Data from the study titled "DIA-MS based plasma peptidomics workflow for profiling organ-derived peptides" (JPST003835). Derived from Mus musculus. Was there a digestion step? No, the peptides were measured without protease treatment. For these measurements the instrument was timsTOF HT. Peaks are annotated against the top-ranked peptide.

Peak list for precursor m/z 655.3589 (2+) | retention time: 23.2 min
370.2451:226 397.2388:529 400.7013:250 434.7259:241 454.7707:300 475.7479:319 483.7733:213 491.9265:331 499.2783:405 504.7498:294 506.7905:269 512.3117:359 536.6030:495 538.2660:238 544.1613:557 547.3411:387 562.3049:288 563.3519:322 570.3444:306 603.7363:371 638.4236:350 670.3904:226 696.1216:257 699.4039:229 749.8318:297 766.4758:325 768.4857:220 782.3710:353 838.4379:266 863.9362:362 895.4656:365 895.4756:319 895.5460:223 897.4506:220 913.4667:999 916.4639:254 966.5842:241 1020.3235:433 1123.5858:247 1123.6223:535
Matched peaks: y4+ at 397.2388; y6+ at 638.4236; y7+ at 766.4758; b7++ at 400.7013; b8+ at 913.4667; b10+ at 1123.6223; b10++ at 562.3049; b7-H2O+ at 782.3710; b8-H2O+ at 895.4656; int QKL at 370.2451
Candidate: SEQAQQKLPLPA (fairly high)
Formula: C57H96N16O19 | Precursor mass error: -0.4 ppm | Share of listed intensity explained: 31% | Backbone bonds with an ion: 5 of 11 | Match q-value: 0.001 | Protein match: Alpha-2-antiplasmin (Serpinf2, Q61247) | Protein's organism: Mus musculus | Precursor neutral mass: 1308.703 Da | Residues the ladder does not order: S1-Q5, P9-L10, P11-A12